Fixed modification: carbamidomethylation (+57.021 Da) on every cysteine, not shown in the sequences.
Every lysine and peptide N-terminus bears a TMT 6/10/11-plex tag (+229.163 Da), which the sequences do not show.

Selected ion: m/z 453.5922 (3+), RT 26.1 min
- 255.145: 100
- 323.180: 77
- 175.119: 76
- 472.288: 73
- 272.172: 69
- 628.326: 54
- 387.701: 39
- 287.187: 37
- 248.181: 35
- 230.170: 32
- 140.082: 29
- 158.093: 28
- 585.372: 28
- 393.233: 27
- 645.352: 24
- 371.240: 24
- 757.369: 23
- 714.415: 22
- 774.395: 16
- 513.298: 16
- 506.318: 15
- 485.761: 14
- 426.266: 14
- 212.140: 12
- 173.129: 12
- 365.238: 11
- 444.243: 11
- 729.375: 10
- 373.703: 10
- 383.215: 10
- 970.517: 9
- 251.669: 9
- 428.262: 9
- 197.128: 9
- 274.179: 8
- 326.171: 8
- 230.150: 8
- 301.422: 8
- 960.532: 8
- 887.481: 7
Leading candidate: RGSDELTVPR (confident)
PTMs: only the fixed ones
Elemental formula: C54[13C]4H100N17[15N]O19
Monoisotopic mass: 1357.7517 Da
Intensity explained: 74%
Cleavages seen: 6 of 9
Protein match: SRC kinase signaling inhibitor 1 (Srcin1, Q9QWI6)
Organism: Mus musculus
Residues whose order the peaks leave open: R1-D4
What each peak is:
- 158.093: y1-NH3
- 175.119: y1
- 197.128: int. VP
- 230.170: cleaved tag
- 255.145: y2-NH3
- 272.172: y2
- 323.180: b4 2+
- 371.240: y3
- 387.701: b5 2+
- 426.266: b2-NH3
- 444.243: b6 2+
- 472.288: y4
- 485.761: b7-H2O 2+
- 513.298: b3-NH3
- 585.372: y5
- 628.326: b4-NH3
- 645.352: b4
- 714.415: y6
- 757.369: b5-NH3
- 774.395: b5
- 887.481: b6
- 970.517: b7-H2O

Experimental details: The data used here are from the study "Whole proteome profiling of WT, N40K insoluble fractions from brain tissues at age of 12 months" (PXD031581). Organism: Mus musculus. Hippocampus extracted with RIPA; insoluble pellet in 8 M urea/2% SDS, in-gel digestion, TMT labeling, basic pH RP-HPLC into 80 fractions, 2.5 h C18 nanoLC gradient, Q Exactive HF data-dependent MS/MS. Conditions of this sample: run type: fraction series; material: hippocampus; time: 12 months of age; extract: RIPA-insoluble fraction (8 M urea, 2% SDS); tmt mix: wild type and N40K transgenic; fraction: 25. The enzyme used for digestion was trypsin. Fragmentation: HCD; instrument: Q Exactive HF.